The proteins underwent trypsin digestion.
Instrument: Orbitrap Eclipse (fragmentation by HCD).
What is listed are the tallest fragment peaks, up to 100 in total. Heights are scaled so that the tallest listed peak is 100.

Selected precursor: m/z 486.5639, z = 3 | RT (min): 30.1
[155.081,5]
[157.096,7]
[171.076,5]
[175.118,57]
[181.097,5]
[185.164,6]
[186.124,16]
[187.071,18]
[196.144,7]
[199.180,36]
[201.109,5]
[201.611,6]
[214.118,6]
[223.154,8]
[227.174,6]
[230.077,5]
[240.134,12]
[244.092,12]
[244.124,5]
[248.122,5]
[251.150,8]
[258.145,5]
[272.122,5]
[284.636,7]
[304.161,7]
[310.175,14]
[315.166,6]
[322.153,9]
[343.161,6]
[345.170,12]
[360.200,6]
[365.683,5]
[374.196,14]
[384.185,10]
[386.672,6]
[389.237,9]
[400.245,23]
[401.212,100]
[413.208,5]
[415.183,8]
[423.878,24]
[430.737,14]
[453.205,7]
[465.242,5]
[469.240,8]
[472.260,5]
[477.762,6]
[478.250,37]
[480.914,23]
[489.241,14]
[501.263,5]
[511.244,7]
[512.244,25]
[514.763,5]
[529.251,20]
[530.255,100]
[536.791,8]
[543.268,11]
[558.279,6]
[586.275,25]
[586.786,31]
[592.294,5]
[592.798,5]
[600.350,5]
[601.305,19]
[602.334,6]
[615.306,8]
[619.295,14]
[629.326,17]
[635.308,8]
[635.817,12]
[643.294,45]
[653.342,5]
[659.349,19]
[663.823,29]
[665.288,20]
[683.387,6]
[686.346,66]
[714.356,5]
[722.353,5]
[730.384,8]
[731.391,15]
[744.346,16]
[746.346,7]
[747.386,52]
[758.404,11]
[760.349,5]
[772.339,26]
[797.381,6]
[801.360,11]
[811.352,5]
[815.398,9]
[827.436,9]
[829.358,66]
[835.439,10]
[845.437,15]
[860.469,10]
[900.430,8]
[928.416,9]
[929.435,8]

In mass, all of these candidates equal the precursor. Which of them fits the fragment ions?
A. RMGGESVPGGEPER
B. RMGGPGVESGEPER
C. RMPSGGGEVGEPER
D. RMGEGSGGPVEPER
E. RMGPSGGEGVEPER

Option E.

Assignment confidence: 99%
Identified fragments: 155.081 (int. GP) | 157.096 (int. GV) | 175.118 (y1) | 187.071 (int. GE) | 201.109 (y3 2+) | 244.092 (int. GGE) | 284.636 (b6-H2O 2+) | 304.161 (y2) | 315.166 (y5 2+) | 322.153 (b7 2+) | 343.161 (int. GEGV) | 345.170 (b3) | 384.185 (y3-NH3) | 386.672 (b8 2+) | 401.212 (y3) | 415.183 (b9 2+) | 511.244 (b5-H2O) | 512.244 (y4-H2O) | 529.251 (b5) | 530.255 (y4) | 558.279 (a6) | 586.275 (b6) | 615.306 (a7) | 629.326 (y5) | 643.294 (b7) | 686.346 (y6) | 744.346 (a8) | 772.339 (b8) | 797.381 (y7-H2O) | 801.360 (a9) | 811.352 (b9-H2O) | 815.398 (y7) | 829.358 (b9) | 900.430 (a10) | 928.416 (b10) | 929.435 (y9)